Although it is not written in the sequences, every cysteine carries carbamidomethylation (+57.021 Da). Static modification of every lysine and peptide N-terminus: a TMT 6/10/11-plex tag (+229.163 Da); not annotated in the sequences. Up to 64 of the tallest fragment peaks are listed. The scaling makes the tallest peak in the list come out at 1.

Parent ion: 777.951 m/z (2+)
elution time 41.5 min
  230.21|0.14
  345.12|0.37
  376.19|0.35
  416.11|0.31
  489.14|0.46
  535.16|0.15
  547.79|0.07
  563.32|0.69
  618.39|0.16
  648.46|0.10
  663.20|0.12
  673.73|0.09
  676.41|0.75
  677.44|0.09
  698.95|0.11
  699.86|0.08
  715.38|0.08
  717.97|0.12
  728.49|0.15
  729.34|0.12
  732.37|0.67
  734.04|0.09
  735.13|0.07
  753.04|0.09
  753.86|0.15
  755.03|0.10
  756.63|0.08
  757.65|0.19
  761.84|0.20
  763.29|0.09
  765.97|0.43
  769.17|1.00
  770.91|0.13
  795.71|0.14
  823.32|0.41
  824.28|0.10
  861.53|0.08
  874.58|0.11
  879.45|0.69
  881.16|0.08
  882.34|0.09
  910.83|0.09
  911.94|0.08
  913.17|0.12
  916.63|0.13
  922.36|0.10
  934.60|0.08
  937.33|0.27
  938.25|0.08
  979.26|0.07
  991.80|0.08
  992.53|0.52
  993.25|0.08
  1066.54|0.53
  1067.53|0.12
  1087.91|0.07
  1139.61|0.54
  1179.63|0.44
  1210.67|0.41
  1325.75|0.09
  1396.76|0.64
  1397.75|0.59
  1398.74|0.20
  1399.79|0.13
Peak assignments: 376.19 [y1], 489.14 [y2], 618.39 [y3], 732.37 [y4], 879.45 [y5], 992.53 [y6], 1139.61 [y7], 1210.67 [y8], 345.12 [b1], 416.11 [b2], 563.32 [b3], 676.41 [b4], 823.32 [b5], 937.33 [b6], 1066.54 [b7], 1179.63 [b8], 715.38 [y4-17], 861.53 [y5-18], 535.16 [a3], 769.17 [p-18^2], 677.44 [b4 iso1], 824.28 [b5 iso1], 938.25 [b6 iso1], 1067.53 [b7 iso1]
Candidate peptides: {"DAFLFNELK": 0.99}
Chemical formula: C68[13C]8H117N13[15N]2O19
Calculated monoisotopic mass: 1553.8859 Da
Intensity explained: 62%
Bonds covered: 8 of 8
Taxon: Homo sapiens
Peptide ends: one end was not made by the enzyme
Order taken from the database: none

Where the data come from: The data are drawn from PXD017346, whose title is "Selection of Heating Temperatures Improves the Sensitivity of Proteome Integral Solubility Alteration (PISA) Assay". In terms of species, the sample is from Homo sapiens. Experimental condition: material: cell line lysate. The digestion used trypsin. The measurements used Orbitrap Fusion as the mass spectrometer and CID for fragmentation. Fragment m/z values are accurate only to about 0.5.